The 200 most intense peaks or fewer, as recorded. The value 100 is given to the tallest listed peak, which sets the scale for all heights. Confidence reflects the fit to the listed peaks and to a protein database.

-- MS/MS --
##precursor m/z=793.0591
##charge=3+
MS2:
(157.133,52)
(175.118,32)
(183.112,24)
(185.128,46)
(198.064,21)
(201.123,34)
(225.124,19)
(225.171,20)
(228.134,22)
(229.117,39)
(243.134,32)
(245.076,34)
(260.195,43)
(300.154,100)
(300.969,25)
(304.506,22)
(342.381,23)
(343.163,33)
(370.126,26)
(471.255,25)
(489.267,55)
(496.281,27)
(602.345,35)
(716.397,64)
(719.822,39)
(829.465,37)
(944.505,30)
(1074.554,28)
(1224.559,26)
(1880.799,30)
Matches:
1. ALDLLEYIDEEEDININDLK, highly likely, 90%
PTMs: none
Chemical formula: C104H165N23O40
Precursor error: -1.2 ppm
Bond coverage: 8 of 19
From protein: Nuclear pore complex protein Nup133 (NUP133, Q8WUM0)
Location: 1051-1070
Organism: Homo sapiens
Measured neutral mass: 2376.155 Da
Interpreted peaks: 300.154 is b3, 716.397 is y6, 489.267 is y4, 157.133 is a2, 185.128 is b2, 260.195 is y2, 229.117 is internal-LD, 829.465 is y7, 602.345 is y5, 245.076 is internal-DE, 201.123 is internal-LD-CO, 343.163 is internal-DIN, 243.134 is internal-LE, 944.505 is y8, 471.255 is y4-H2O, 228.134 is internal-IN, 225.124 is internal-LE-H2O

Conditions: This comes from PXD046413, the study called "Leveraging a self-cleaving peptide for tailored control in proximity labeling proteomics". The sample is from Homo sapiens. Experimental condition: material: cells; extract: streptavidin pull-down of biotinylated proteins. Proteins were digested with trypsin. Instrument | Q Exactive HF. The peak lists were processed by MaxQuant, which moves fragments of known charge to their 1+ m/z.